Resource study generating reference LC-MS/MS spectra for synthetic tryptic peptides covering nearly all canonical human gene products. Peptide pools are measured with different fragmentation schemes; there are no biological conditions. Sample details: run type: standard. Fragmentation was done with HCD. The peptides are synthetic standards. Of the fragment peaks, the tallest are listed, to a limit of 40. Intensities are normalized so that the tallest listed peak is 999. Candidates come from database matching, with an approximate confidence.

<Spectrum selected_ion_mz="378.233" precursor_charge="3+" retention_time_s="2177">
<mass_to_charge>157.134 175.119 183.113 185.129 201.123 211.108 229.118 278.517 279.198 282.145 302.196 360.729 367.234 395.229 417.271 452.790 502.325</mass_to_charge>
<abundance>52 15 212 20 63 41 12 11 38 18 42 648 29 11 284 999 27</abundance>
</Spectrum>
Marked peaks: y(1) +R 175.119; y(4)++ +ILR 279.198; y(5)++ +Y 360.729; y(6)++ +I 417.271; y(6)+++ 278.517; y(7)++ +A 452.790; y(7)+++ 302.196; y(8)++ +V 502.325; b(2) +EV 229.118; b(2)-H2O 211.108; b(3)-H2O 282.145; b(4)-H2O 395.229; a(2) 201.123; AI-CO internal 157.134; AI internal 185.129
What it could be:
* EVAIYILRR: 99%
Modified residues: none | Monoisotopic mass: 1131.6764 Da | Bond coverage: 6 of 8 | Measured neutral mass: 1131.677 Da